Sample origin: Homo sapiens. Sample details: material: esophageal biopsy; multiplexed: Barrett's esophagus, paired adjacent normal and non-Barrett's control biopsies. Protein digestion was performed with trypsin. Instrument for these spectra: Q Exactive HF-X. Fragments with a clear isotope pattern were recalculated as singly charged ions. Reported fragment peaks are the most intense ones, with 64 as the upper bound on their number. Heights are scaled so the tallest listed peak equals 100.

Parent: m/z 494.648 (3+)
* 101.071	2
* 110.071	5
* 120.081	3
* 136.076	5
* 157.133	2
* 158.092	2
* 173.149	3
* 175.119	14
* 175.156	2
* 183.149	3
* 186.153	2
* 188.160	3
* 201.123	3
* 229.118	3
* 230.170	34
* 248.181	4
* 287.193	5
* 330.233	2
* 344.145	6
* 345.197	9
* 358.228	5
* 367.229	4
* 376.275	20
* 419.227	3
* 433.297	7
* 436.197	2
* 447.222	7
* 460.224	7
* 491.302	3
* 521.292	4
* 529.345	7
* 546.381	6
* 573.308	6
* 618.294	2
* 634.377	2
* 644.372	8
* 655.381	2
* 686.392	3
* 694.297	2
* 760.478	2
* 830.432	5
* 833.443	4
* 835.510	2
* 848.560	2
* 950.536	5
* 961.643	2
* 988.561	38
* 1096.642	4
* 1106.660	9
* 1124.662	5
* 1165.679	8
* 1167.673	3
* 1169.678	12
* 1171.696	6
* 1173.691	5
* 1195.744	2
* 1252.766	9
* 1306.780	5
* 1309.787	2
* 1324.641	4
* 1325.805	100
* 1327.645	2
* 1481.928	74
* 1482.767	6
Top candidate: [+229.1629]-GAYLK[+229.1629]DK[+229.1629]
Match probability: 0.90
Mods: a TMT 6/10/11-plex tag on the N-terminus, a TMT 6/10/11-plex tag on K5 and a TMT 6/10/11-plex tag on K7 | Chemical formula: C60[13C]12H119N12[15N]3O17 | Monoisotopic mass: 1480.9222 Da | Matched intensity: 32% | Bond coverage: 6 of 6 | From protein: FAST kinase domain-containing protein 4 (TBRG4, Q969Z0) | Taxon: Homo sapiens | Neutral mass: 1480.922 Da | Order not fixed by the main ion series: none
Assignments: {"imm Y": 136.076, "intact tag": 230.170, "b1": 287.193, "a2": 330.233, "b2": 358.228, "y1": 376.275, "y2": 491.302, "b3": 521.292, "b4": 634.377, "y3": 848.560, "y4": 961.643, "b6": 1106.660, "y6": 1195.744, "precursor": 1481.928}